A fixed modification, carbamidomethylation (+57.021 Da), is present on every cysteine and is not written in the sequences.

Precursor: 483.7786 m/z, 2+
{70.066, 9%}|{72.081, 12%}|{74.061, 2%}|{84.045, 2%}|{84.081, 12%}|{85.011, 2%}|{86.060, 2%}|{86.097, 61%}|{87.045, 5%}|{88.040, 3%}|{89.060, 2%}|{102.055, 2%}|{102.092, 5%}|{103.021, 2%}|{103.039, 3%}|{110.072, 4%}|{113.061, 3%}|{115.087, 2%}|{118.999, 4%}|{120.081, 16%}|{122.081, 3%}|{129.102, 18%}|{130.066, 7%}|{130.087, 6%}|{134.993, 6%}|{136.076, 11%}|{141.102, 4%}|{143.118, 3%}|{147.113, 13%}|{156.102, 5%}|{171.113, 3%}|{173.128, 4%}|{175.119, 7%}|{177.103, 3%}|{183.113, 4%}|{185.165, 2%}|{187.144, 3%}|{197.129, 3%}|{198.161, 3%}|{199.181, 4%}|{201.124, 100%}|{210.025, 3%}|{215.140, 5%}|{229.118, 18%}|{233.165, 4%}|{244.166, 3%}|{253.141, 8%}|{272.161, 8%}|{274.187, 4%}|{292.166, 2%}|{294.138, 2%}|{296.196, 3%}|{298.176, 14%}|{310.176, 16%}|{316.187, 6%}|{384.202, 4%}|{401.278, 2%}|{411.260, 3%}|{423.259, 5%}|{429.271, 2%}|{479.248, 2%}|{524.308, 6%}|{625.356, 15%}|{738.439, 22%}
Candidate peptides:
1. DIITTLYK: 99%
Modified residues: none | Elemental formula: C45H75N9O14 | Calculated monoisotopic mass: 965.5433 Da | Error: -0.7 ppm | Cleavages seen: 6 of 7 | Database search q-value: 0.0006 | Protein match: Nucleolar protein 9 (NOP9, P47077) | Protein's organism: Saccharomyces cerevisiae | Precursor neutral mass: 965.543 Da | Order not fixed by the main ion series: D1-I2
Peak identities: 74.061 = T immonium; 84.081 = K-NH3 immonium; 86.097 = L/I immonium; 88.040 = a1; 129.102 = y1-H2O; 130.087 = y1-NH3; 136.076 = Y immonium; 147.113 = y1; 187.144 = int. IT-CO; 197.129 = int. IT-H2O; 201.124 = a2; 215.140 = int. IT; 229.118 = b2; 292.166 = y2-H2O; 298.176 = int. ITT-H2O; 310.176 = y2; 316.187 = int. ITT; 423.259 = y3; 429.271 = int. IITT; 479.248 = int. TTLY; 524.308 = y4; 625.356 = y5; 738.439 = y6

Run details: The study covers Chlamydomonas reinhardtii and Saccharomyces cerevisiae. Sample details: material: cell lysate; medium: full medium with 2% glucose; extract: GFP-Trap co-immunoprecipitation, on-bead tryptic digest. The protease used was trypsin. Note that the instrument was Q Exactive HF. Peaks come from MaxQuant's processed lists, in which most multiply charged fragments are given as 1+.